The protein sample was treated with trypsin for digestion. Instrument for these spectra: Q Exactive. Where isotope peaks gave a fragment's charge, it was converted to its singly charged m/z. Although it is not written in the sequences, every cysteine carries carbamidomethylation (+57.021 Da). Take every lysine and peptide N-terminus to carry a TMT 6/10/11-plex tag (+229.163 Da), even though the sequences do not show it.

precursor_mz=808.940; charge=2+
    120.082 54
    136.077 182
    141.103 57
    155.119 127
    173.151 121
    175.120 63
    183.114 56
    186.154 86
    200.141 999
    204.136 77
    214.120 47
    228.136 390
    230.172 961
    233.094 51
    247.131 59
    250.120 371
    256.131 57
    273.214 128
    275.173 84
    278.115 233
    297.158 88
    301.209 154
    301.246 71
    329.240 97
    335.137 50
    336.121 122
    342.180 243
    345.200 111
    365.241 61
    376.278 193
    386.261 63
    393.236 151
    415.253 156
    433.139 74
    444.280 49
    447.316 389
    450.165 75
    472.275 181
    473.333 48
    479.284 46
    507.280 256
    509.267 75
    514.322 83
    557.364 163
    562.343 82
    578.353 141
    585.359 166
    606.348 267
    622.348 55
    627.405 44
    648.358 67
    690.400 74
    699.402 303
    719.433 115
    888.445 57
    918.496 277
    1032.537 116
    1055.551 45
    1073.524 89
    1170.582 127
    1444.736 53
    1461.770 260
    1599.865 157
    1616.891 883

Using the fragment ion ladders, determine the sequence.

Neutral mass 1615.865 Da (precursor m/z 808.940, 2+).

The y ions, taken from the C-terminus, build up from water plus a proton (19.018):
y1 376.278: +357.260 = K(+229.16)
y2 447.316: +71.038 = A
y3 562.343: +115.027 = D
y4 690.400: +128.057 = Q
y6 918.496: +228.096 = a mass that would fit D + L/I, or E + V, or M + P, or N + N
y7 1032.537: +114.041 = N
Beyond the last y ion, up to the whole peptide (MH+): 584.34 = residues not identified by this step

b-ion series, N-terminus onward, starting at 1.007 (a proton):
b1 301.209: +300.202 = A with the terminal +229.16
b2 415.253: +114.044 = N
b3 472.275: +57.022 = G
b4 585.359: +113.084 = L/I
b5 699.402: +114.043 = N
b ion 1055.551: +356.149 = residues not identified by this step
b ion 1170.582: +115.031 = D
Last b ion to MH+ minus water: 428.28 = a mass that would fit A + K(+229.16)

Putting the steps together: ANGLN{228.096}QDAK. This is not a full sequence. Each L may be isoleucine.

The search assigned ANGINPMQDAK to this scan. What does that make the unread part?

- PM: calculated 228.093, observed 228.096
Calculated mass 1615.876 Da; observed 1615.865 Da.

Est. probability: 90%
Peak identities: 230.172 intact tag, 273.214 a1, 301.209 b1, 376.278 y1, 415.253 b2, 444.280 a3, 447.316 y2, 472.275 b3, 557.364 a4, 562.343 y3, 585.359 b4, 690.400 y4, 699.402 b5, 918.496 y6, 1032.537 y7, 1055.551 b8, 1170.582 b9, 1616.891 precursor